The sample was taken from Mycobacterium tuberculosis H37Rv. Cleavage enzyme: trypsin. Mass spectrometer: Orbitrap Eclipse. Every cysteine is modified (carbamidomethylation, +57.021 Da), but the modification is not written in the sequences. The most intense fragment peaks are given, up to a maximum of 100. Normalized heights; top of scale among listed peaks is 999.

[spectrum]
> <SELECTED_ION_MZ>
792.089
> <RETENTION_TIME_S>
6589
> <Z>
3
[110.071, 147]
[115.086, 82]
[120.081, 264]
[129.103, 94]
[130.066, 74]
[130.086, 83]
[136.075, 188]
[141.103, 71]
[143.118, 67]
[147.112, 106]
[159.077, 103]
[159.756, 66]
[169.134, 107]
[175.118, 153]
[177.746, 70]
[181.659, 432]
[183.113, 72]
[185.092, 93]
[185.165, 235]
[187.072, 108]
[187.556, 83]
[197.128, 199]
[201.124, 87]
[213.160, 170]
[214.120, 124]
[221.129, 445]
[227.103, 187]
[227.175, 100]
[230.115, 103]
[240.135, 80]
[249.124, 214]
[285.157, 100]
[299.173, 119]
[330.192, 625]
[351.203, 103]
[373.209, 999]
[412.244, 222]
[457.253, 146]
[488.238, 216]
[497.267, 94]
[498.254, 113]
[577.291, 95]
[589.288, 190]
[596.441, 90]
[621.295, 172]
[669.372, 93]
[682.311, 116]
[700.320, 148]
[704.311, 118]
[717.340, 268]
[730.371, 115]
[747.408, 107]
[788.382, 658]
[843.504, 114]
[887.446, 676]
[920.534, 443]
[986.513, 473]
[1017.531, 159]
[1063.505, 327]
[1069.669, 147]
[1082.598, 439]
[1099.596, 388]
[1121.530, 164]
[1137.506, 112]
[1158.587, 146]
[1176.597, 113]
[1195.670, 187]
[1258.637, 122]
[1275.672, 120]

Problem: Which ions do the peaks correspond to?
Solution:
y(1) +K: 147.112
y(3) +PE: 373.209
y(4) +D: 488.238
y(5) +T: 589.288
y(6) +Q: 717.340
y(7) +A: 788.382
y(8) +V: 887.446
y(9) +V: 986.513
y(10) +I: 1099.596
b(2) +TF: 249.124
b(5) +ITN: 577.291
b(7) +GI: 747.408
b(10) +NSD: 1063.505
b(11) +L: 1176.597
b(12) +V: 1275.672
y(1)-18: 129.103
y(1)-17: 130.086
y(2)-17^2: 130.066
y(6)-17: 700.320
b(7)-17: 730.371
b(11)-18: 1158.587
b(12)-17: 1258.637
a(2): 221.129
internal LV-28: 185.165
internal LV: 213.160
internal PE: 227.103
internal QT: 230.115
internal NGI: 285.157
internal VAQ: 299.173
imm. F: 120.081

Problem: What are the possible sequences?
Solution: TFITNGINSDLVIVVAQTDPEK
Confidence: 99%

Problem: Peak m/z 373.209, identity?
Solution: Assignment for m/z 373.209: y(3), i.e. the last 3 residues (PEK), charge 1+.